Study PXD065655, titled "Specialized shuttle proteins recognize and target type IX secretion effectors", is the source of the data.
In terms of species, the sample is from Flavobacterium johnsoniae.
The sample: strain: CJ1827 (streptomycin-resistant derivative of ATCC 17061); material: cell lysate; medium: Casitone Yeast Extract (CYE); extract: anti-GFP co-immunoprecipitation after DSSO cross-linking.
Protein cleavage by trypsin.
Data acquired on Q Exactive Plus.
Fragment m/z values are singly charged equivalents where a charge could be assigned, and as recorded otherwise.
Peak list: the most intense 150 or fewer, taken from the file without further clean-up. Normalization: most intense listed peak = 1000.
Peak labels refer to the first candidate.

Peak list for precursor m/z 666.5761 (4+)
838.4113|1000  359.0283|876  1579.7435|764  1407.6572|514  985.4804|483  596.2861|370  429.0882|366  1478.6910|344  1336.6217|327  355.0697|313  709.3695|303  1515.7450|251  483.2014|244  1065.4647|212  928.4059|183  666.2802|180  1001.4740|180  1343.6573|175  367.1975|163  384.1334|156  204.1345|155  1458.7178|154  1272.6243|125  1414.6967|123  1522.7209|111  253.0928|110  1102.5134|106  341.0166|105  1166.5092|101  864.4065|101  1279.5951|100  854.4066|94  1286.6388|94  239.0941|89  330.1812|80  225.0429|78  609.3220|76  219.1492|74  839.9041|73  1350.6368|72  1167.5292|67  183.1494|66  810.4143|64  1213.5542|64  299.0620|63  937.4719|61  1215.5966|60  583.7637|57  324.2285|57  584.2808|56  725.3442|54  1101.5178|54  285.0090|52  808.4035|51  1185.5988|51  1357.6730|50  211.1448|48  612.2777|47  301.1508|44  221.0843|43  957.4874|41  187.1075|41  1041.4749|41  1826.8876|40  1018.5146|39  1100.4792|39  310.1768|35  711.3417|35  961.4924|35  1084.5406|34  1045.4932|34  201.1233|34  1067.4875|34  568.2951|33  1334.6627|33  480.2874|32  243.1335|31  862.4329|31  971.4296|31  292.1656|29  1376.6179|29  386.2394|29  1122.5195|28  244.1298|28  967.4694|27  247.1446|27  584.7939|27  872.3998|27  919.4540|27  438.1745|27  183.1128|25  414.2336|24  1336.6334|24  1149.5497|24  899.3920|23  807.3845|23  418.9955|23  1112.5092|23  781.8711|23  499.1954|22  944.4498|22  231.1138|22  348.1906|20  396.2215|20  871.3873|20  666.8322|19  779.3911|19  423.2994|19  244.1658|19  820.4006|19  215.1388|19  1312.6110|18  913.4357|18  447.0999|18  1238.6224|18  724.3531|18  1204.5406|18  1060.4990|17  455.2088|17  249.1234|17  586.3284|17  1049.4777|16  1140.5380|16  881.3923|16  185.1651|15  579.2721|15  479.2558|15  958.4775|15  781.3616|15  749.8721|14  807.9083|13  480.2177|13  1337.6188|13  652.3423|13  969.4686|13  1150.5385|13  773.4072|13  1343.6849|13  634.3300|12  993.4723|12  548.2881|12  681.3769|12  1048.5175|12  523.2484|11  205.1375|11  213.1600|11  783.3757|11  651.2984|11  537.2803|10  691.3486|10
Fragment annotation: no ion series assigned
Sequence: no reliable match
Measured neutral mass: 2662.275 Da